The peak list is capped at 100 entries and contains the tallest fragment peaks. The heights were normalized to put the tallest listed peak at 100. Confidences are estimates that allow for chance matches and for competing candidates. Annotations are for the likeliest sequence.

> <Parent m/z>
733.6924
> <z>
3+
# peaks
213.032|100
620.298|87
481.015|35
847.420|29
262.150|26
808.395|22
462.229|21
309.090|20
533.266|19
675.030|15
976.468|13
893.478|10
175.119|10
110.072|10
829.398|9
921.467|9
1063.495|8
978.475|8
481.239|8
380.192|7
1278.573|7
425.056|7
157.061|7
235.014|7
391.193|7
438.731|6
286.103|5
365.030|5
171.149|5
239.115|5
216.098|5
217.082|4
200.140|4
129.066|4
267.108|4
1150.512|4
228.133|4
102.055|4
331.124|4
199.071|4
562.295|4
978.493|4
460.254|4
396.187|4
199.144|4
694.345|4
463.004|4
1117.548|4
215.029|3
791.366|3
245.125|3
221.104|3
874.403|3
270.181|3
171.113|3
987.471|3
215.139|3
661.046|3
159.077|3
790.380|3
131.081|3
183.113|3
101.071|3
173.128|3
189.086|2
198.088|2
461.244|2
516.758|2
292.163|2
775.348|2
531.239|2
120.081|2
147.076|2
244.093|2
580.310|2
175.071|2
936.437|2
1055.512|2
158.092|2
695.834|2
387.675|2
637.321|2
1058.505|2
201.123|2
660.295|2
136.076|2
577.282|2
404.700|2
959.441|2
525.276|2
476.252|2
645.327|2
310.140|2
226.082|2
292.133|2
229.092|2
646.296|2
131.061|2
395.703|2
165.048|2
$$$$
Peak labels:
GA-CO internal: 101.071
E immonium: 102.055
H immonium: 110.072
GA internal: 129.066
AS-CO internal: 131.081
SS-CO internal: 147.076
SS-H2O internal: 157.061
y1-NH3: 158.092
AS internal: 159.077
LG internal: 171.113
TV-CO internal: 173.128
SS internal: 175.071
y1: 175.119
TV-H2O internal: 183.113
SE-CO internal: 189.086
GAS-H2O internal: 198.088
SE-H2O internal: 199.071
NL-CO internal: 200.140
TV internal: 201.123
a2: 215.139
GAS internal: 216.098
SE internal: 217.082
HT-H2O internal: 221.104
EN-H2O internal: 226.082
NL internal: 228.133
NN internal: 229.092
HT internal: 239.115
EN internal: 244.093
y2-NH3: 245.125
y2: 262.150
EH internal: 267.108
SEN internal: 331.124
b3: 380.192
y3: 391.193
b7-H2O 2+: 395.703
b7-NH3 2+: 396.187
b7 2+: 404.700
b8 2+: 461.244
y4: 462.229
b4: 481.239
b10-NH3 2+: 516.758
b10 2+: 525.276
y5: 533.266
b5-H2O: 562.295
b5: 580.310
y6: 620.298
b6: 694.345
b15 2+: 790.380
b7-NH3: 791.366
b7: 808.395
y8: 847.420
a8: 893.478
b8: 921.467
y9-NH3: 959.441
y9: 976.468
b9: 978.493
y10: 1063.495
y11: 1150.512
y13: 1278.573
ID: LEHTVNNLGASSENLSAAESR
Probability correct: 0.99
Elemental formula: C89H147N29O36; Calculated mass: 2198.0564 Da; Precursor error: -0.4 ppm; Cleavages seen: 17 of 20; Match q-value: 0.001; Order not fixed by the main ion series: L1-H3, N14-L15

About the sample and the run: The protease here was trypsin. These spectra were measured on Q Exactive. Fragment peaks have been charge-reduced to 1+ wherever their charge could be determined.